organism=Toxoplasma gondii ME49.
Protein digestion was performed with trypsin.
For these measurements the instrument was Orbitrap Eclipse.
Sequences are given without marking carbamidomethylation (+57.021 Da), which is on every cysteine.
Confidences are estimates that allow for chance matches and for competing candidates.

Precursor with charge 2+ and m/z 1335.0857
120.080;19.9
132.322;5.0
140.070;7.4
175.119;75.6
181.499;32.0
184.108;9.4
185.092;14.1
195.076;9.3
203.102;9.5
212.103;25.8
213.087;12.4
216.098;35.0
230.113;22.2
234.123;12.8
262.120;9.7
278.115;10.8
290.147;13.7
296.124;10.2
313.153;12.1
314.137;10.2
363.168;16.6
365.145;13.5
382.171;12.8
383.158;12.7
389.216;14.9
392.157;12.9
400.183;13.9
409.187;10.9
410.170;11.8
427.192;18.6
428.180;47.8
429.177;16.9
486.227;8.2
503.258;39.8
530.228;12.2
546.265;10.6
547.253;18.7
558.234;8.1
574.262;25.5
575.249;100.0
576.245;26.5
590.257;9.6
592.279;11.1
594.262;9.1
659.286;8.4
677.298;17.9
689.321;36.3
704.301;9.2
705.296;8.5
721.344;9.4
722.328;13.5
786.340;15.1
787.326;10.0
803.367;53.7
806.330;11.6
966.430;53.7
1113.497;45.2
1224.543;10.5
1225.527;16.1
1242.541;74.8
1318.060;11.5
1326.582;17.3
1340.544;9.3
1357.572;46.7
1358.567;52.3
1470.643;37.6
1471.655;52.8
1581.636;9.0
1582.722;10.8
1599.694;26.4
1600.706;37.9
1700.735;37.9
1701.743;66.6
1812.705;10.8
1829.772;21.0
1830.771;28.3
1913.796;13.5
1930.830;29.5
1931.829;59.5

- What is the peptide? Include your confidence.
  QTTNFFTETELDEFYNGENVDR (prob. 0.99)

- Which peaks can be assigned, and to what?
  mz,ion
175.119,y1
290.147,y2
389.216,y3
503.258,y4
689.321,y6
803.367,y7
966.430,y8
1113.497,y9
1242.541,y10
1357.572,y11
1470.643,y12
1599.694,y13
1700.735,y14
1829.772,y15
1930.830,y16
230.113,b2
592.279,b5
486.227,y4-NH3
786.340,y7-NH3
1340.544,y11-NH3
1913.796,y16-NH3
212.103,b2-H2O
213.087,b2-NH3
313.153,b3-H2O
314.137,b3-NH3
427.192,b4-H2O
428.180,b4-NH3
574.262,b5-H2O
575.249,b5-NH3
1326.582,p-NH3 2+
185.092,int. TT-H2O
203.102,int. TT
216.098,int. TN
234.123,int. NF-CO
262.120,int. NF
278.115,int. YN
363.168,int. TNF
400.183,int. GENV
409.187,int. NFF
120.080,F immonium
1358.567,y11 iso1
1471.655,y12 iso1
1600.706,y13 iso1
1701.743,y14 iso1
1830.771,y15 iso1
1931.829,y16 iso1

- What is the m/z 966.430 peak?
  m/z 966.430 corresponds to y8, i.e. the last 8 residues (YNGENVDR), charge 1+.

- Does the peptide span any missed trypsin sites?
  The peptide contains none.

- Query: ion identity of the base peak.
  What appears at m/z 575.249 is b5-NH3, namely the first 5 residues (QTTNF), charge 1+ after loss of ammonia.